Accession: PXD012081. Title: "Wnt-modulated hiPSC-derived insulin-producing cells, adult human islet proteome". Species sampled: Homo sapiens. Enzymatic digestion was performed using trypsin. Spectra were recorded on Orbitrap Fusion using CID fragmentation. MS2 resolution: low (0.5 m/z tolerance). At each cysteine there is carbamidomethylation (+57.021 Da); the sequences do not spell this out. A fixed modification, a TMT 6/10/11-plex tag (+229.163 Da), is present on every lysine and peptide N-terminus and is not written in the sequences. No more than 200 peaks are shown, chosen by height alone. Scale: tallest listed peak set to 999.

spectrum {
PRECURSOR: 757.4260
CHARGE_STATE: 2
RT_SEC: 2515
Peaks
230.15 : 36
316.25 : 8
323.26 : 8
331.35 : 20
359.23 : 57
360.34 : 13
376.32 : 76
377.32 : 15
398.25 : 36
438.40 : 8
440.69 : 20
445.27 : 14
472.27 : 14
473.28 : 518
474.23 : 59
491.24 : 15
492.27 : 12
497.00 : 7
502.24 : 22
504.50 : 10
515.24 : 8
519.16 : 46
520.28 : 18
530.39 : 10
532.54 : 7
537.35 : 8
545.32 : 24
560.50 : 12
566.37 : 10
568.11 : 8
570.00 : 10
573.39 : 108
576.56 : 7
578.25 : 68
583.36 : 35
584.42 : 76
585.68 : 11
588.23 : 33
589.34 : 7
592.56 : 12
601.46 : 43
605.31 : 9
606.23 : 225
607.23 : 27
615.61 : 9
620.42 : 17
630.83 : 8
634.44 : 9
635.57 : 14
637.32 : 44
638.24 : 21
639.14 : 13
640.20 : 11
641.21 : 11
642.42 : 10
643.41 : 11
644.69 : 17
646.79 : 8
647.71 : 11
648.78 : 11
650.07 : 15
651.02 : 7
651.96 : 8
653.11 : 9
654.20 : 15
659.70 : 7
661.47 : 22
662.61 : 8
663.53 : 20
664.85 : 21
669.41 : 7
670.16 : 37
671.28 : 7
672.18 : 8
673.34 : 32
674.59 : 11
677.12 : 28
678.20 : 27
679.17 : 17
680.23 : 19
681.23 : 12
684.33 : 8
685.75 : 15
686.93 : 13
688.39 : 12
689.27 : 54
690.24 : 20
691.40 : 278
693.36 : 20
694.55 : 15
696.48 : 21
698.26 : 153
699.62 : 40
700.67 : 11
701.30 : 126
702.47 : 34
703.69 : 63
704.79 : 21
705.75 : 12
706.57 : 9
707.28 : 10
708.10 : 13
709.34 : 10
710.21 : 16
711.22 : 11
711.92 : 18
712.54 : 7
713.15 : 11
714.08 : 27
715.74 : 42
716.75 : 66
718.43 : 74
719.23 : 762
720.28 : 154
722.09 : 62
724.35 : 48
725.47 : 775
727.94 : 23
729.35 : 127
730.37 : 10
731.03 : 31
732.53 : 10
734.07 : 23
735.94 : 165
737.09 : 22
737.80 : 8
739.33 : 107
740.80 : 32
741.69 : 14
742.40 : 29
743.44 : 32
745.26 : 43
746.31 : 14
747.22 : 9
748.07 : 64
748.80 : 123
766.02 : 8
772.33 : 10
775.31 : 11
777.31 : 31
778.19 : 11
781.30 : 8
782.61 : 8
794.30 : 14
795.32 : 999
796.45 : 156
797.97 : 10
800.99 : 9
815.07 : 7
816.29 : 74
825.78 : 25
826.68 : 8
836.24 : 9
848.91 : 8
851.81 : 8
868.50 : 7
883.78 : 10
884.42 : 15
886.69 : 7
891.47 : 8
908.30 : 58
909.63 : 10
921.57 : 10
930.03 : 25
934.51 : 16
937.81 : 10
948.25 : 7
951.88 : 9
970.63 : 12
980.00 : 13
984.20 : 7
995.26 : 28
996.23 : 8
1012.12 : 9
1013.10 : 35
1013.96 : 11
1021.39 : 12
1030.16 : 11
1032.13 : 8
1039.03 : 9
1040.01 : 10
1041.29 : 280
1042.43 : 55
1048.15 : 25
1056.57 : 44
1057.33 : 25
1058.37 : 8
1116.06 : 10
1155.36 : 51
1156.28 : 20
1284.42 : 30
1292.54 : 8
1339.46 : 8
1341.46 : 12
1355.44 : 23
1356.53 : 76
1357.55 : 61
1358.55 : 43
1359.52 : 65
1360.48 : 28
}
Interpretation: ECSLPPQPK
How sure: very strong
Modifications: only the fixed ones
Formula: C61[13C]8H114N14[15N]2O19S
Monoisotopic mass: 1512.8376 Da
Intensity explained: 44%
Backbone bonds with an ion: 7 of 8
Protein match: Protein lin-28 homolog B (LIN28B, Q6ZN17)
Measured neutral mass: 1512.837 Da
Residues whose order the peaks leave open: E1-C2
Identified fragments: 376.32 [y1] | 377.32 [y1 M+1] | 473.28 [y2] | 474.23 [y2 M+1] | 519.16 [b2] | 520.28 [b2 M+1] | 583.36 [y3-H2O] | 588.23 [b3-H2O] | 589.34 [b3-H2O M+1] | 601.46 [y3] | 606.23 [b3] | 607.23 [b3 M+1] | 698.26 [y4] | 701.30 [b4-H2O] | 702.47 [b4-H2O M+1] | 719.23 [b4] | 720.28 [b4 M+1] | 795.32 [y5] | 796.45 [y5 M+1] | 816.29 [b5] | 1041.29 [b7] | 1042.43 [b7 M+1]